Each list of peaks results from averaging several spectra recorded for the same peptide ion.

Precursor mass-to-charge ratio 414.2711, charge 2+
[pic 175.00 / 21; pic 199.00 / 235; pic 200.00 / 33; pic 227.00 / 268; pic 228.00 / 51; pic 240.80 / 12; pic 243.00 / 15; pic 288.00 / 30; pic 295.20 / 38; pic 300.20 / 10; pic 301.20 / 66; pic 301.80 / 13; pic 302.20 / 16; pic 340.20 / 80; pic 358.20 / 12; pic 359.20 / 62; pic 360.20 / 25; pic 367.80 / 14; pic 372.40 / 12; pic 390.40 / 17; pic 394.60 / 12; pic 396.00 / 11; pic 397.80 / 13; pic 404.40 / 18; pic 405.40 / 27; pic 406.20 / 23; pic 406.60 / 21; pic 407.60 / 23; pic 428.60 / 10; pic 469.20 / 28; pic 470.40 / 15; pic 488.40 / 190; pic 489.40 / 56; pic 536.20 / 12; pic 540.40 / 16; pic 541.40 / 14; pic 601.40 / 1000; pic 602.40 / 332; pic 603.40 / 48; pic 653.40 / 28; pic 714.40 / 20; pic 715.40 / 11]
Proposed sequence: LLIEALR
ID confidence: almost certain, 99%
PTMs: none; Bonds covered: 6 of 6; Stretches of unproven order: none
Annotation: 175.00 (y1), 199.00 (a2), 227.00 (b2), 288.00 (y2), 301.20 (y5^2+), 340.20 (b3), 359.20 (y3), 405.40 (p-H2O^2+), 469.20 (b4), 488.40 (y4), 489.40 (y4 isotope), 601.40 (y5), 602.40 (y5 isotope), 653.40 (b6), 714.40 (y6), 715.40 (y6 isotope)

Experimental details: Biological source: Danio rerio. Fragmentation | CID. Fragments were measured at unit resolution, so match them within 0.5 m/z.